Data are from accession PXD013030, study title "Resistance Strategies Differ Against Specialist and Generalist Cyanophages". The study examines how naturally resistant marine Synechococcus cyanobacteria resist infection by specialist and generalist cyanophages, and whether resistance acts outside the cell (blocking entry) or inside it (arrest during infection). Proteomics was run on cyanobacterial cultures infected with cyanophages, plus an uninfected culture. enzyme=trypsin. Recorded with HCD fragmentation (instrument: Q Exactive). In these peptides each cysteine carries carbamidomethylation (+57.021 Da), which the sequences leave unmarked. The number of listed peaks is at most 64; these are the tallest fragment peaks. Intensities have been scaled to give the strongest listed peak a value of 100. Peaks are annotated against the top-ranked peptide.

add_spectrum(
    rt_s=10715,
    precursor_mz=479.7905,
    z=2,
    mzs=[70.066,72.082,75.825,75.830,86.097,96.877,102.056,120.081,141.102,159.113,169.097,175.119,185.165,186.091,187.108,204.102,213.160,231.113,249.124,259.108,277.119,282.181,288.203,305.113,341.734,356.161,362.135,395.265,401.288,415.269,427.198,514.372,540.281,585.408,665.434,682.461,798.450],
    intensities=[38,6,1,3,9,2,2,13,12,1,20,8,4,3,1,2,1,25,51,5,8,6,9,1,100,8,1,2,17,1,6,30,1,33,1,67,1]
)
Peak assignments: 70.066 (Imm-P) | 86.097 (Imm-L/I) | 102.056 (a1) | 120.081 (Imm-F) | 141.102 (PA-CO internal) | 169.097 (PA internal) | 175.119 (y1) | 249.124 (a2) | 259.108 (b2-H2O) | 277.119 (b2) | 282.181 (PAL internal) | 288.203 (y2) | 341.734 (y6++) | 356.161 (b3-H2O) | 395.265 (PALL internal) | 401.288 (y3) | 415.269 (y7++) | 427.198 (b4-H2O) | 514.372 (y4) | 540.281 (b5-H2O) | 585.408 (y5) | 665.434 (y6-NH3) | 682.461 (y6)
First choice: EFPALLLR (prob. 99%)
Elemental formula: C46H75N11O11
Matched intensity: 90%
Neutral mass: 957.566 Da